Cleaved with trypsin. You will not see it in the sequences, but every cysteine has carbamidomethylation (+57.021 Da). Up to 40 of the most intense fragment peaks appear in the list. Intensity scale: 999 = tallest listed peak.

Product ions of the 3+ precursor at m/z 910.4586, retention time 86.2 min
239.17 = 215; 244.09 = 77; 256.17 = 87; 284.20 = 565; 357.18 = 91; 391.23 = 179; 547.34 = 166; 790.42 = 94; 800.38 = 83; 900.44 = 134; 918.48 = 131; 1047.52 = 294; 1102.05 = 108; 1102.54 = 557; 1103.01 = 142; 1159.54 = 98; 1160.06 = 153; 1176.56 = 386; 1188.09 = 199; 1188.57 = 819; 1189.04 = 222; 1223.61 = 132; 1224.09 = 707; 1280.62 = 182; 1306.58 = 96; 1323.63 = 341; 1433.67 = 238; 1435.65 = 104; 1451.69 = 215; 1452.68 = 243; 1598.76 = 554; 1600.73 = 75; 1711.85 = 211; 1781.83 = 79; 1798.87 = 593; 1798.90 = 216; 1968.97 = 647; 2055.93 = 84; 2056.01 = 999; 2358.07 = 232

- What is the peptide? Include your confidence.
  VALAGDFSGISLFQFEEQNERPFK (99%)

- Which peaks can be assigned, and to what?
  y17 = 2056.01 | y16 = 1968.97 | y14 = 1798.87 | b3 = 284.20 | y12 = 1598.76 | y9 = 1176.56 | y10 = 1323.63 | y8 = 1047.52 | y11 M+1 = 1452.68 | y11-H2O = 1433.67 | y20-NH3 = 2358.07 | y11 = 1451.69 | y13 = 1711.85 | y3 = 391.23 | y4 = 547.34 | y7 = 918.48 | y18++ = 1102.05 | y6 = 790.42 | int LAGD = 357.18 | int ALA = 256.17 | y14-NH3 = 1781.83 | int NE = 244.09

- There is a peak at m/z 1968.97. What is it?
  m/z 1968.97 represents y16, namely the last 16 residues (GISLFQFEEQNERPFK), charge 1+.

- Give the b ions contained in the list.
  b3.

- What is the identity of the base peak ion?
  Peak m/z 2056.01 -> y17: the last 17 residues (SGISLFQFEEQNERPFK), charge 1+.